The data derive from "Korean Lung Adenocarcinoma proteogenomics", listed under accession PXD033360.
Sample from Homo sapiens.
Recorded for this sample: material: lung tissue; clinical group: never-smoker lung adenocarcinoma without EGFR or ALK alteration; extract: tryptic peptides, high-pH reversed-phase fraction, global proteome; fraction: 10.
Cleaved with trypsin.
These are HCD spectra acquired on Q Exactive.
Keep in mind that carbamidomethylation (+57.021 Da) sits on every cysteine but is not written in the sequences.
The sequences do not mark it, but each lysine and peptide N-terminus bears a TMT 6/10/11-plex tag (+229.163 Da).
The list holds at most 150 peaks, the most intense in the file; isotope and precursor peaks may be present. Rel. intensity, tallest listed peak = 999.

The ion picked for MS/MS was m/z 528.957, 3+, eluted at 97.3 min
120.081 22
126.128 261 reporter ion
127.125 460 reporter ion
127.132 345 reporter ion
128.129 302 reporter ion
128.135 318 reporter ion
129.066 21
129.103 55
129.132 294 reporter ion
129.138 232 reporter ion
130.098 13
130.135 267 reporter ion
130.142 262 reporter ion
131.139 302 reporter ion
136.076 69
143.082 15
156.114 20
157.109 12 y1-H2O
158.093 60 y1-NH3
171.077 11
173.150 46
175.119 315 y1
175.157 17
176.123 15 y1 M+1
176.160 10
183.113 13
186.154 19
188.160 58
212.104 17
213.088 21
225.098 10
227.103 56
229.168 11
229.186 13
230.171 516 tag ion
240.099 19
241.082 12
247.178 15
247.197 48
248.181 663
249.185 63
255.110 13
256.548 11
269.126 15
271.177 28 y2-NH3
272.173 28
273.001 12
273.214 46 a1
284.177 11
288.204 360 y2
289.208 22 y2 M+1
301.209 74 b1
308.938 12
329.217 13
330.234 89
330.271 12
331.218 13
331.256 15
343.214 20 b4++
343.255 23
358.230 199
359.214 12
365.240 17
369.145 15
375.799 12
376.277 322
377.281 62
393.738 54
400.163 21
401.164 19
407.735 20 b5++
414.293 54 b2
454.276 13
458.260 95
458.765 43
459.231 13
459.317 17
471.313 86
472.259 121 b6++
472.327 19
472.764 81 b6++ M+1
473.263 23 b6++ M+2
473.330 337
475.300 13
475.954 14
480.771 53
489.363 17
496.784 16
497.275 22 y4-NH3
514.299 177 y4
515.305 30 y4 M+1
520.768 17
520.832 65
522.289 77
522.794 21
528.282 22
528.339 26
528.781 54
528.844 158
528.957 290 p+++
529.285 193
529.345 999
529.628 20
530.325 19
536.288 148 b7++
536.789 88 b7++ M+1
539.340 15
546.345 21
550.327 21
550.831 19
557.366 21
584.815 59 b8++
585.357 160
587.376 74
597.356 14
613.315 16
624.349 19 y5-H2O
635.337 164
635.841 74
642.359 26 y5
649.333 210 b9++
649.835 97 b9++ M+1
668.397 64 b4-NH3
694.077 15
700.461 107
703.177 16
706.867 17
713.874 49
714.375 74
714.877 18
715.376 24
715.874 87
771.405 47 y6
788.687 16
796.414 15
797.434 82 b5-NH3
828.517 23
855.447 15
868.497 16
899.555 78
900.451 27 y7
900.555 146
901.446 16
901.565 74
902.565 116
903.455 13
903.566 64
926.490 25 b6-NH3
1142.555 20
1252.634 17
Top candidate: ALDREEQPEIR - almost certain
Mods: only the fixed ones
Elemental formula: C64[13C]4H114N19[15N]O23
Matched intensity: 49%
Cleavages seen: 9 of 10
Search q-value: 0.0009
Species: Homo sapiens
Measured neutral mass: 1583.849 Da